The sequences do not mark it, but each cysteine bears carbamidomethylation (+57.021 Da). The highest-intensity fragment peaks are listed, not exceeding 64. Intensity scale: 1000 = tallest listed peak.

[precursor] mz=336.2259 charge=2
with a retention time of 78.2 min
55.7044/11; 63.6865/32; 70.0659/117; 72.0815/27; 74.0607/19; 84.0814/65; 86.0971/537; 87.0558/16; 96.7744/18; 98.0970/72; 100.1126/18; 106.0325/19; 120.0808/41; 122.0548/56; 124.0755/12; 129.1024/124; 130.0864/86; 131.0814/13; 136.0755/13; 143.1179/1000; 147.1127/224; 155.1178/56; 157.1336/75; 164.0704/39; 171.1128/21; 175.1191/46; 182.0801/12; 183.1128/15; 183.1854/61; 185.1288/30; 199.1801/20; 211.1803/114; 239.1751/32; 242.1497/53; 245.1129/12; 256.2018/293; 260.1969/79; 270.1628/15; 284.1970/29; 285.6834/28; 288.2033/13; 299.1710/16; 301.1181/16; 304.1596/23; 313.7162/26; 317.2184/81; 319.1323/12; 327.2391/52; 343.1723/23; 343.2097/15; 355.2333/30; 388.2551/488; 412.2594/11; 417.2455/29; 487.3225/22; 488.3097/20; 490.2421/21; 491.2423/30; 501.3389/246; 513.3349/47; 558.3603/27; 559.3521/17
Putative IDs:
- LAVAGLK | favoured
- VAAIGIK | outside chance
Precursor neutral mass: 670.437 Da
Assigned peaks for the first candidate: y1 147.1127, y2 260.1969, y3 317.2184, y4 388.2551, y5 487.3225, y6 558.3603, b2 185.1288, b3 284.1970, b4 355.2333, b5 412.2594, y1-H2O 129.1024, y1-NH3 130.0864, a2 157.1336, a3 256.2018, a4 327.2391, int(AV-CO) 143.1179, int(AV) 171.1128, int(AVA) 242.1497, int(AVAG) 299.1710, immonium V 72.0815, immonium K-NH3 84.0814, immonium L/I 86.0971

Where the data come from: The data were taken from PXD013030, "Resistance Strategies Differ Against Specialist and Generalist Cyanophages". Sample conditions: organism: Synechococcus; treatment: cyanophage infection. The proteins had been digested by trypsin. Fragment spectra were generated by HCD and measured on Q Exactive.